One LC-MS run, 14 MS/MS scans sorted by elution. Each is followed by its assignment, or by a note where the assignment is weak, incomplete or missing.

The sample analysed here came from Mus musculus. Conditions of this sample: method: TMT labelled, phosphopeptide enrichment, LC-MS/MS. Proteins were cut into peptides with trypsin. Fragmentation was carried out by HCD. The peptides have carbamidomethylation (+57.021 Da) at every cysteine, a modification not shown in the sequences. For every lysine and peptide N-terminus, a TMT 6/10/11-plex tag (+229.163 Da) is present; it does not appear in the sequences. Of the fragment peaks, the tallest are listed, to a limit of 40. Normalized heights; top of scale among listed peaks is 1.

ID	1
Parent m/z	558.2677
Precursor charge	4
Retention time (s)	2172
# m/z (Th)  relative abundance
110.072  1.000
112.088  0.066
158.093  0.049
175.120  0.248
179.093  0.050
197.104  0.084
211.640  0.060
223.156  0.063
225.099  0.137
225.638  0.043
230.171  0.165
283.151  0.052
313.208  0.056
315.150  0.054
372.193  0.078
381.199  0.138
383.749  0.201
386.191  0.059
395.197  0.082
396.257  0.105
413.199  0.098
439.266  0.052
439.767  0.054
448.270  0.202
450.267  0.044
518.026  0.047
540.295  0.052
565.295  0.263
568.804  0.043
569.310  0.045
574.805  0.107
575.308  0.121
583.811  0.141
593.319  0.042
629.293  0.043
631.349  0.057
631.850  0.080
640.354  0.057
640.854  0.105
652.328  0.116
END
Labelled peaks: 175.120 (y1) | 383.749 (y4^2) | 448.270 (y5^2) | 629.293 (b3) | 315.150 (b3^2) | 158.093 (y1-NH3) | 439.266 (y5-H2O^2) | 540.295 (y7-H3PO4^2) | 583.811 (y8-H3PO4^2) | 640.354 (y9-H3PO4^2) | 450.267 (b2-CH4SO) | 565.295 (b3-CH4SO) | 652.328 (b4-CH4SO) | 197.104 (int(SH-CO)) | 225.099 (int(SH)) | 110.072 (immonium H) | 112.088 (immonium R-NH3) | 230.171 (tag ion) | 439.767 (y5-H2O^2 13C)
Leading candidate: M[Oxidation]HDSHLSS[Phospho]DEPKHR
Conf.: good, 85%
Other contenders: M[Oxidation]HDSHLS[Phospho]SDEPKHR (speculative, 15%)
Calculated mass: 2229.0404 Da; Share of listed intensity explained: 66%; Bonds covered: 4 of 13

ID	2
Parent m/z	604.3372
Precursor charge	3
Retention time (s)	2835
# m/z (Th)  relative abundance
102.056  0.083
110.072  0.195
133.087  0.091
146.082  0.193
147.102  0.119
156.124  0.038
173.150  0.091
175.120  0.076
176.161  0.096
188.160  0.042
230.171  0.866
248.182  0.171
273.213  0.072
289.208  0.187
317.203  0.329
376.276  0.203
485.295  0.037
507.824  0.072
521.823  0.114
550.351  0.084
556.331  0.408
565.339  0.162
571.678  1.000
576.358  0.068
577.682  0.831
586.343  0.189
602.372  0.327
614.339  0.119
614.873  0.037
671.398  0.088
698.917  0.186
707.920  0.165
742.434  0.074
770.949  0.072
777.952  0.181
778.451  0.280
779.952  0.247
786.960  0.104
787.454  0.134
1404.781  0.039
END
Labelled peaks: 376.276 (y1) | 602.372 (y3) | 317.203 (b1) | 485.295 (b3) | 614.339 (b4) | 521.823 (b6^2) | 671.398 (y4-H3PO4) | 550.351 (y6-H3PO4^2) | 614.873 (y7-H3PO4^2) | 698.917 (y9-H3PO4^2) | 556.331 (b7-H3PO4^2) | 289.208 (a1) | 586.343 (a4) | 571.678 (p-H3PO4^3) | 102.056 (immonium E) | 230.171 (tag ion)
Leading candidate: SPAEAKS[Phospho]PEK
Conf.: firm, 98%
Calculated mass: 1809.9846 Da; Share of listed intensity explained: 54%; Bonds covered: 6 of 9; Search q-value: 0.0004

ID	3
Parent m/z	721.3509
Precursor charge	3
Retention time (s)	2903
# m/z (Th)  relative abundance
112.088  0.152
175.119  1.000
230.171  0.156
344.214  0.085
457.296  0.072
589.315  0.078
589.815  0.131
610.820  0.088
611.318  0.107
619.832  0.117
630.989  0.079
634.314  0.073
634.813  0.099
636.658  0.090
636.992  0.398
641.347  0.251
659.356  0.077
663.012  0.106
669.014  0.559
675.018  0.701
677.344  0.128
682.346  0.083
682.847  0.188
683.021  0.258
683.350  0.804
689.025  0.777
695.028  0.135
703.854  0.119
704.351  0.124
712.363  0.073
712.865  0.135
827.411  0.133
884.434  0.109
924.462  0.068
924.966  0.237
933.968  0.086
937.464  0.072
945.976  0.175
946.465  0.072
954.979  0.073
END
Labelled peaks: 175.119 (y1) | 659.356 (y5) | 712.363 (y14^2) | 344.214 (b2) | 457.296 (b3) | 610.820 (y12-NH3^2) | 703.854 (y14-NH3^2) | 641.347 (b5-H3PO4) | 827.411 (b7-H3PO4) | 884.434 (b8-H3PO4) | 112.088 (immonium R-NH3) | 230.171 (tag ion) | 611.318 (y12-NH3^2 13C) | 704.351 (y14-NH3^2 13C)
Leading candidate: GGLS[Phospho]DGEGPPGGRGEAQRR
Conf.: good, 90%
Calculated mass: 2161.0228 Da; Share of listed intensity explained: 31%; Bonds covered: 5 of 18; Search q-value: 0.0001

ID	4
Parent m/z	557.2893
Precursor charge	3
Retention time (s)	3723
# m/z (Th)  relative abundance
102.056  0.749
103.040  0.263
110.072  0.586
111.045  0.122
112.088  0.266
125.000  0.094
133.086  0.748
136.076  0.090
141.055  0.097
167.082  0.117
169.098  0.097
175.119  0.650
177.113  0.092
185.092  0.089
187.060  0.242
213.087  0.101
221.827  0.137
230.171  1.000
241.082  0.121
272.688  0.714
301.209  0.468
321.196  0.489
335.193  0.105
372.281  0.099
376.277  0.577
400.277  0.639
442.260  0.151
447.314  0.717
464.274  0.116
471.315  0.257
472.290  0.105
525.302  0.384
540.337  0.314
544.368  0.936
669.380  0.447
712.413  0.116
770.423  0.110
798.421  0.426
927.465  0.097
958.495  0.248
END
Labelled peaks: 376.277 (y1) | 447.314 (y2) | 544.368 (y3) | 272.688 (y3^2) | 301.209 (b1) | 400.277 (b2) | 471.315 (b3) | 540.337 (b4-H3PO4) | 669.380 (b5-H3PO4) | 798.421 (b6-H3PO4) | 927.465 (b7-H3PO4) | 372.281 (a2) | 169.098 (int(PA)) | 102.056 (immonium E) | 230.171 (tag ion)
Leading candidate: AVAS[Phospho]EEETPAK
Conf.: firm, 99%
Calculated mass: 1668.8377 Da; Share of listed intensity explained: 57%; Bonds covered: 6 of 10; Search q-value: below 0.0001

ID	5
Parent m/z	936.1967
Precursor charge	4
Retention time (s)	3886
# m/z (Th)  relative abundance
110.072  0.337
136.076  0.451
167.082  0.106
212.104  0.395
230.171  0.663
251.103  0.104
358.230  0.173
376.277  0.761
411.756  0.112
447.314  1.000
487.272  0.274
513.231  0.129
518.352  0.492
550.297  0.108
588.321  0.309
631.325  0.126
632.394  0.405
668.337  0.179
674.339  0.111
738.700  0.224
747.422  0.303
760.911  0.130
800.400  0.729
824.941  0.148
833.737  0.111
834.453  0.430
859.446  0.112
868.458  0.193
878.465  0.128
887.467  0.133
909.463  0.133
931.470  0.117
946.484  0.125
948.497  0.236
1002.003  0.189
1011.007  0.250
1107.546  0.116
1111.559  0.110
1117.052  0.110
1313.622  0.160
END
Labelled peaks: 376.277 (y1) | 447.314 (y2) | 518.352 (y3) | 632.394 (y4) | 747.422 (y5) | 834.453 (y6) | 948.497 (y7) | 1111.559 (y8) | 1313.622 (y10) | 358.230 (b1) | 487.272 (b2) | 588.321 (b3) | 800.400 (b5) | 760.911 (b9^2) | 824.941 (b11^2) | 550.297 (b11^3) | 868.458 (b12^2) | 931.470 (y7-NH3) | 859.446 (b12-H2O^2) | 946.484 (b14-H3PO4^2) | 1011.007 (b15-H3PO4^2) | 212.104 (int(PN)) | 513.231 (int(PNVSD)) | 110.072 (immonium H) | 136.076 (immonium Y) | 230.171 (tag ion)
Leading candidate: QETPDHPKEGASSS[Phospho]EPNVSDYNSDNAAK
Conf.: tentative, 50%
Other contenders: QETPDHPKEGASS[Phospho]SEPNVSDYNSDNAAK (speculative, 35%); QETPDHPKEGAS[Phospho]SSEPNVSDYNSDNAAK (speculative, 15%)

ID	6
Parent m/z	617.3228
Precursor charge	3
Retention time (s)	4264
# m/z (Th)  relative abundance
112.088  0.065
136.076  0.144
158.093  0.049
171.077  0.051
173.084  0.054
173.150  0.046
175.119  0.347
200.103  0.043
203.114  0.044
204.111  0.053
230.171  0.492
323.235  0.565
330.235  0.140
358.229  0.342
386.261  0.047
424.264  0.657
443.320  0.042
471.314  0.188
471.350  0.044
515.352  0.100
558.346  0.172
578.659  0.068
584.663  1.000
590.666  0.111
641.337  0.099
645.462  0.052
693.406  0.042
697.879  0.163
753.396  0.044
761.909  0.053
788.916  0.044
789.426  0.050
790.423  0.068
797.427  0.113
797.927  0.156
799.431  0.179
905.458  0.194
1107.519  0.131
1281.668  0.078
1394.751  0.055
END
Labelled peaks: 175.119 (y1) | 645.462 (y3) | 323.235 (y3^2) | 424.264 (y5^2) | 358.229 (b1) | 471.314 (b2) | 558.346 (b3) | 158.093 (y1-NH3) | 515.352 (y2-NH3) | 1281.668 (y9-H3PO4) | 641.337 (y9-H3PO4^2) | 1394.751 (y10-H3PO4) | 697.879 (y10-H3PO4^2) | 905.458 (b6-H3PO4) | 1107.519 (b8-H3PO4) | 330.235 (a1) | 443.320 (a2) | 584.663 (p-H3PO4^3) | 471.350 (int(LK)) | 112.088 (immonium R-NH3) | 136.076 (immonium Y) | 230.171 (tag ion)
Leading candidate: QLSYS[Phospho]DSDLKR
Conf.: good, 95%
Calculated mass: 1848.9388 Da; Share of listed intensity explained: 80%; Bonds covered: 6 of 10; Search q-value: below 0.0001

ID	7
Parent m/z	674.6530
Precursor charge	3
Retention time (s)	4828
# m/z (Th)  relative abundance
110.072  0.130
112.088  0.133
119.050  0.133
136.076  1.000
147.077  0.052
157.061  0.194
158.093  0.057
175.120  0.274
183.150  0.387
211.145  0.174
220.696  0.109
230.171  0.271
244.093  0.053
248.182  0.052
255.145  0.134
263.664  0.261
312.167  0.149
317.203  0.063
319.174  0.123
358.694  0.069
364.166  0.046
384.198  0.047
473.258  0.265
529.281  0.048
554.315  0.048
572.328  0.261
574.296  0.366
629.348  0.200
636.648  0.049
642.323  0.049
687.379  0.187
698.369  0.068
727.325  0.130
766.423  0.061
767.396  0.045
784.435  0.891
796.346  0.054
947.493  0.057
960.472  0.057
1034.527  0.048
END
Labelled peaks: 175.120 (y1) | 574.296 (y6) | 687.379 (y7) | 784.435 (y8) | 947.493 (y9) | 1034.527 (y10) | 317.203 (b1) | 727.325 (b5) | 158.093 (y1-NH3) | 255.145 (y2-NH3) | 312.167 (y3-NH3) | 766.423 (y8-H2O) | 473.258 (b3-H3PO4) | 572.328 (b4-H3PO4) | 629.348 (b5-H3PO4) | 796.346 (b6-H2O) | 183.150 (int(PI-CO)) | 211.145 (int(PI)) | 112.088 (immonium R-NH3) | 136.076 (immonium Y) | 230.171 (tag ion)
Leading candidate: SSS[Phospho]VGSSSSYPISSAGPR
Conf.: tentative, 50%
Other contenders: SS[Phospho]SVGSSSSYPISSAGPR (tentative, 45%)

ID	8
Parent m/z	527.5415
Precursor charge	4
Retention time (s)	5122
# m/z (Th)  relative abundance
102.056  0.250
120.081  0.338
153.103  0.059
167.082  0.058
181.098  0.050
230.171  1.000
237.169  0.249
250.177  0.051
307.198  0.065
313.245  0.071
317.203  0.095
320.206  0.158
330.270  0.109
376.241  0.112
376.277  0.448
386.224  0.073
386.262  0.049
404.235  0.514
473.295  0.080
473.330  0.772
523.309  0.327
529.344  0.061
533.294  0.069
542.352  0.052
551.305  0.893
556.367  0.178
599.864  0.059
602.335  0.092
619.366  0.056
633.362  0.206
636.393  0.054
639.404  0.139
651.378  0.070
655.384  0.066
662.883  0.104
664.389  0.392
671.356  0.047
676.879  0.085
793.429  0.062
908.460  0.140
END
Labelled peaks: 376.277 (y1) | 473.330 (y2) | 237.169 (y2^2) | 317.203 (b1) | 404.235 (b2) | 551.305 (b3) | 664.389 (b4) | 793.429 (b5) | 908.460 (b6) | 633.362 (b7^2) | 676.879 (b8^2) | 556.367 (y3-H3PO4) | 386.224 (b2-H2O) | 533.294 (b3-H2O) | 376.241 (a2) | 523.309 (a3) | 636.393 (a4) | 473.295 (int(DK)) | 602.335 (int(EDK)) | 102.056 (immonium E) | 120.081 (immonium F) | 230.171 (tag ion)
Leading candidate: SSFLEDKSTT[Phospho]PK
Conf.: good, 95%
Calculated mass: 2106.1218 Da; Share of listed intensity explained: 83%; Bonds covered: 10 of 11

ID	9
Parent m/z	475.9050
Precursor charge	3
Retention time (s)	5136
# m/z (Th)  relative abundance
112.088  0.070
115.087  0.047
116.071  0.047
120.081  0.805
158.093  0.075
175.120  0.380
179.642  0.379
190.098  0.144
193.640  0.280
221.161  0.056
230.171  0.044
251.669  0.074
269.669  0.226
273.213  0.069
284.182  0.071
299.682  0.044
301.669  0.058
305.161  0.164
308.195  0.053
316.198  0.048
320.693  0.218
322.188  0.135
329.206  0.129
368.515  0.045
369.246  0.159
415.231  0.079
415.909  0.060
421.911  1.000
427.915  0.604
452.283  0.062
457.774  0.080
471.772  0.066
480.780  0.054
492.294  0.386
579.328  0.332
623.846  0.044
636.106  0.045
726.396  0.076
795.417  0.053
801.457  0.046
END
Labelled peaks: 175.120 (y1) | 322.188 (y2) | 492.294 (y4) | 579.328 (y5) | 726.396 (y6) | 193.640 (b1^2) | 158.093 (y1-NH3) | 305.161 (y2-NH3) | 795.417 (y7-H3PO4) | 301.669 (b3-H3PO4^2) | 112.088 (immonium R-NH3) | 120.081 (immonium F) | 230.171 (tag ion)
Leading candidate: RM[Oxidation]S[Phospho]FSGIFR
Conf.: firm, 99%
Calculated mass: 1424.6839 Da; Share of listed intensity explained: 42%; Bonds covered: 6 of 8; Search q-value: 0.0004

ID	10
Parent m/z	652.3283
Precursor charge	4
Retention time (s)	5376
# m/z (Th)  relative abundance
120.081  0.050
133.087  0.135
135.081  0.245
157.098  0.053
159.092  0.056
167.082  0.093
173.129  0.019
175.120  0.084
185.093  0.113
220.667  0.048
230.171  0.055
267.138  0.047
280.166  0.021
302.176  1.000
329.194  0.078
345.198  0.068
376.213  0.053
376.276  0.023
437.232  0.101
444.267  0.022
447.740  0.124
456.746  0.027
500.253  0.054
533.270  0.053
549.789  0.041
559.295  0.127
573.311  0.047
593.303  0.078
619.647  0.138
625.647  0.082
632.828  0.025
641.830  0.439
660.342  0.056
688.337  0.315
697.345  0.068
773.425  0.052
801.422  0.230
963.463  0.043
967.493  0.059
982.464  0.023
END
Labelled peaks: 175.120 (y1) | 533.270 (y5) | 267.138 (y5^2) | 437.232 (y8^2) | 345.198 (b1) | 444.267 (b2) | 559.295 (b3) | 688.337 (b4) | 801.422 (b5) | 500.253 (y10-H3PO4^2) | 549.789 (y11-H3PO4^2) | 593.303 (y12-H3PO4^2) | 641.830 (y13-H3PO4^2) | 967.493 (b7-H2O) | 660.342 (a4) | 773.425 (a5) | 230.171 (tag ion)
Leading candidate: DVDELPSLQPSVGS[Phospho]PSRPSSSR
Conf.: good, 95%
Calculated mass: 2605.2588 Da; Share of listed intensity explained: 42%; Bonds covered: 8 of 21

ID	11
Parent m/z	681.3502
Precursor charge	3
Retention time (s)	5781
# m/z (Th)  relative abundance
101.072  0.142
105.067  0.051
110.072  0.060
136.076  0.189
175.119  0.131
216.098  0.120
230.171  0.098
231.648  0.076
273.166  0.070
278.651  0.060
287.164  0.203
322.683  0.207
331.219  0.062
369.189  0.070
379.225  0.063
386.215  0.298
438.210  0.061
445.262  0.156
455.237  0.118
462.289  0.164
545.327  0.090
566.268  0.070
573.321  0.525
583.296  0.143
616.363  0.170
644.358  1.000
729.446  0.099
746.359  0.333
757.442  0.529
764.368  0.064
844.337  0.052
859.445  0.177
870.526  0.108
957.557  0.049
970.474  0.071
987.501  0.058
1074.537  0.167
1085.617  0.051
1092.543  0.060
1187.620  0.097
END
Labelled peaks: 175.119 (y1) | 386.215 (y3) | 844.337 (y6) | 331.219 (b1) | 445.262 (b2) | 573.321 (b3) | 644.358 (b4) | 757.442 (b5) | 870.526 (b6) | 957.557 (b7) | 1085.617 (b8) | 369.189 (y3-NH3) | 455.237 (y4-H3PO4) | 583.296 (y5-H3PO4) | 746.359 (y6-H3PO4) | 859.445 (y7-H3PO4) | 987.501 (y8-H3PO4) | 1074.537 (y9-H3PO4) | 1187.620 (y10-H3PO4) | 545.327 (a3) | 616.363 (a4) | 729.446 (a5) | 216.098 (int(SQ)) | 101.072 (immonium Q) | 136.076 (immonium Y) | 230.171 (tag ion)
Leading candidate: TNQAILSQLYQS[Phospho]PNR
Conf.: firm, 99%
Calculated mass: 2041.0197 Da; Share of listed intensity explained: 80%; Bonds covered: 11 of 14; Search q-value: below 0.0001

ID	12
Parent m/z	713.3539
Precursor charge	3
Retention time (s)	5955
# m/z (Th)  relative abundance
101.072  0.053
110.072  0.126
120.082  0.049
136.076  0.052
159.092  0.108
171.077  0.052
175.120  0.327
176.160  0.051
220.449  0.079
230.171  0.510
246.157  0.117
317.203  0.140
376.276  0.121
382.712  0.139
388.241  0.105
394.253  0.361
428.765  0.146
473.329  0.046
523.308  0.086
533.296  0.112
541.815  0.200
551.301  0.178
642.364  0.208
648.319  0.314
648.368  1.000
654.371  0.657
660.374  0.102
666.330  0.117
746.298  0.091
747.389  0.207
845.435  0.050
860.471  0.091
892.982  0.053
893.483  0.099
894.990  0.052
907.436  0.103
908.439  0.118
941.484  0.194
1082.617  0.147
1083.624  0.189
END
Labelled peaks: 175.120 (y1) | 246.157 (y2) | 394.253 (y5^2) | 317.203 (b1) | 746.298 (b4) | 428.765 (y6-H3PO4^2) | 1082.617 (y8-H3PO4) | 541.815 (y8-H3PO4^2) | 533.296 (b3-H3PO4) | 648.319 (b4-H3PO4) | 747.389 (b5-H3PO4) | 860.471 (b6-H3PO4) | 120.082 (immonium F) | 230.171 (tag ion) | 1083.624 (y8-H3PO4 13C)
Leading candidate: SFS[Phospho]DVLPES[Phospho]PKSAR
Conf.: good, 95%
Calculated mass: 2137.0263 Da; Share of listed intensity explained: 43%; Bonds covered: 5 of 13

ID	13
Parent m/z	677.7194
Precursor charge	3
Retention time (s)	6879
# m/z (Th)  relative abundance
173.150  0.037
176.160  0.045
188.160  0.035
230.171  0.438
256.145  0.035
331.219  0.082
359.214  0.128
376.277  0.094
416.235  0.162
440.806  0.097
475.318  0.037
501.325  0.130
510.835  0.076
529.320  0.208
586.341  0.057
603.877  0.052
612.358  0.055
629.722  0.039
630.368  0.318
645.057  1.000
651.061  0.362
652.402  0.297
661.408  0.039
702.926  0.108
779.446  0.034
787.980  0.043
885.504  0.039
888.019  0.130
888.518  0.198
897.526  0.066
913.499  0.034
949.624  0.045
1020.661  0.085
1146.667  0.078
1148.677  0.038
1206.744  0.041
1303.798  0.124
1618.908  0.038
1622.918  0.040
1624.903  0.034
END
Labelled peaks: 376.277 (y1) | 440.806 (y3^2) | 359.214 (b1) | 416.235 (b2) | 529.320 (b3) | 630.368 (b4) | 913.499 (b6) | 949.624 (y4-H3PO4) | 475.318 (y4-H3PO4^2) | 1020.661 (y5-H3PO4) | 510.835 (y5-H3PO4^2) | 1206.744 (y6-H3PO4) | 603.877 (y6-H3PO4^2) | 1303.798 (y7-H3PO4) | 652.402 (y7-H3PO4^2) | 702.926 (y8-H3PO4^2) | 787.980 (y10-H3PO4^2) | 612.358 (b4-H2O) | 779.446 (b10-H3PO4^2) | 331.219 (a1) | 501.325 (a3) | 885.504 (a6) | 645.057 (p-H3PO4^3) | 230.171 (tag ion)
Leading candidate: EGITPWAS[Phospho]FKK
Conf.: firm, 99%
Calculated mass: 2030.1210 Da; Share of listed intensity explained: 75%; Bonds covered: 7 of 10

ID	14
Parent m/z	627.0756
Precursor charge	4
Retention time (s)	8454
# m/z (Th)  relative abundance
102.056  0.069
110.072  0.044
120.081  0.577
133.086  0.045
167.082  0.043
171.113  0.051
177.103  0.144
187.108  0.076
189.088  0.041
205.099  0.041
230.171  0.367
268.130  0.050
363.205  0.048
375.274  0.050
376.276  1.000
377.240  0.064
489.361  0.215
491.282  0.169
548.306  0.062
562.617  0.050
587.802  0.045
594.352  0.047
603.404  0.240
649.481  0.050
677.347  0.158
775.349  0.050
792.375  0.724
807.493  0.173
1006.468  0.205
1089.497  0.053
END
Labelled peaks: 376.276 (y1) | 489.361 (y2) | 603.404 (y3) | 807.493 (y5) | 377.240 (b1) | 491.282 (b2) | 548.306 (b3) | 677.347 (b4) | 792.375 (b5) | 1006.468 (b7) | 594.352 (y9-H3PO4^2) | 775.349 (b5-NH3) | 1089.497 (b8-H2O) | 171.113 (int(LG)) | 177.103 (int(GF-CO)) | 205.099 (int(GF)) | 102.056 (immonium E) | 120.081 (immonium F) | 230.171 (tag ion)
Leading candidate: FNGEDVDTIS[Phospho]PTLGFNIK
Conf.: good, 85%
Other contenders: FNGEDVDTISPT[Phospho]LGFNIK (speculative, 10%)
Calculated mass: 2504.2606 Da; Share of listed intensity explained: 89%; Bonds covered: 10 of 17